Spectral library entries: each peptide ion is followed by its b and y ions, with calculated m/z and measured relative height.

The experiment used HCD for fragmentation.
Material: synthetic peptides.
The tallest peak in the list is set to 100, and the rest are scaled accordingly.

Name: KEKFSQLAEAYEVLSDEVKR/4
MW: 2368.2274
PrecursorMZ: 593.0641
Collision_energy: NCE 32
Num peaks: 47
175.119 27 y1
201.645 2 y3 2+
258.145 5 b2
266.166 3 y4 2+
303.214 9 y2
310.674 3 b5 2+
323.680 6 y5 2+
367.196 29 y6 2+
374.703 3 b6 2+
386.240 3 b3
402.282 13 y3
413.219 3 y10 3+
423.738 37 y7 2+
431.245 9 b7 2+
466.764 8 b8 2+
473.272 26 y8 2+
503.591 1 y13 3+
531.325 20 y4
533.308 4 b4
537.793 19 y9 2+
566.803 31 b10 2+
575.302 2 b15 3+
619.325 28 y10 2+
620.340 8 b5
646.352 30 y5
648.335 17 b11 2+
654.843 29 y11 2+
704.704 1 y18 3+
712.856 36 b12 2+
719.365 27 y12 2+
732.379 2 b19 3+
733.384 100 y6
747.718 1 y19 3+
748.399 13 b6
754.883 29 y13 2+
762.391 11 b13 2+
811.425 6 y14 2+
846.468 53 y7
861.483 6 b7
875.455 1 y15 2+
932.520 4 b8
945.536 18 y8
1056.552 1 y18 2+
1061.563 2 b9
1074.579 9 y9
1132.600 3 b10
1237.642 2 y10

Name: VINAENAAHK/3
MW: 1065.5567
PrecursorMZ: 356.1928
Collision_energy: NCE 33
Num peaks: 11
147.113 74 y1
213.160 25 b2
284.172 100 y2
327.203 24 b3
355.209 49 y3
370.688 8 y7 2+
426.246 34 y4
540.289 56 y5
669.331 44 y6
740.369 35 y7
854.411 24 y8

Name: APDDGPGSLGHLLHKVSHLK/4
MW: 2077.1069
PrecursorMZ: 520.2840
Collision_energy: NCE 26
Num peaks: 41
147.113 11 y1
169.097 22 b2
260.197 5 y2
284.124 7 b3
356.229 13 y6 2+
399.151 8 b4
404.584 6 y10 3+
423.591 7 y11 3+
424.759 8 y7 2+
456.173 9 b5
461.286 9 y12 3+
481.301 5 y8 2+
484.288 11 y4
490.296 10 y13 3+
499.260 11 b15 3+
532.283 4 b16 3+
537.843 9 y9 2+
541.654 29 y15 3+
559.267 2 b12 2+
560.662 56 y16 3+
583.356 19 y5
599.004 26 y17 3+
606.372 15 y10 2+
606.980 5 b18 3+
610.247 4 b7
615.809 2 b13 2+
634.883 74 y11 2+
637.346 100 y18 3+
644.674 8 b19 3+
669.697 54 y19 3+
684.339 6 b14 2+
691.425 19 y12 2+
697.279 11 b8
711.451 7 y6
734.941 8 y13 2+
763.452 16 y14 2+
811.978 9 y15 2+
840.489 10 y16 2+
848.510 4 y7
898.002 4 y17 2+
955.516 1 y18 2+

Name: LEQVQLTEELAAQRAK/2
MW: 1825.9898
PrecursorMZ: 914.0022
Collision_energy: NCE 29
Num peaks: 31
147.113 6 y1
218.150 3 y2
243.134 22 b2
371.193 100 b3
374.251 12 y3
470.261 30 b4
502.310 15 y4
558.804 2 y10 2+
573.347 32 y5
598.320 22 b5
615.346 3 y11 2+
644.384 36 y6
679.375 14 y12 2+
711.404 17 b6
728.910 16 y13 2+
757.468 28 y7
792.939 33 y14 2+
812.451 5 b7
857.460 11 y15 2+
886.510 28 y8
941.494 5 b8
1015.553 34 y9
1070.536 5 b9
1116.601 98 y10
1183.620 3 b10
1229.685 69 y11
1254.658 2 b11
1357.743 68 y12
1456.812 25 y13
1584.870 4 y14
1609.854 2 b14

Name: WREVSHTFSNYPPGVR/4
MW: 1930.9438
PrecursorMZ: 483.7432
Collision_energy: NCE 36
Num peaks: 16
175.119 28 y1
214.634 3 y4 2+
263.161 18 y5 2+
331.209 7 y3
398.198 13 b6 2+
428.262 100 y4
448.722 30 b7 2+
522.257 9 b8 2+
525.314 41 y5
565.773 15 b9 2+
571.299 3 b4
622.794 14 b10 2+
658.331 4 b5
704.326 3 b11 2+
795.389 9 y14 2+
795.390 9 b6

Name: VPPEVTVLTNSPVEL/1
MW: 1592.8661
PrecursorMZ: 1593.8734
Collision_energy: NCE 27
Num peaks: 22
197.128 3 b2
423.224 42 b4
457.266 22 y4
522.292 9 b5
544.298 8 y5
623.340 34 b6
658.341 2 y6
722.408 53 b7
759.388 8 y7
835.492 87 b8
872.472 25 y8
936.540 30 b9
971.541 9 y9
1050.583 39 b10
1072.589 8 y10
1137.615 100 b11
1171.657 2 y11
1234.668 5 b12
1333.736 21 b13
1397.752 13 y13
1462.779 34 b14
1494.805 23 y14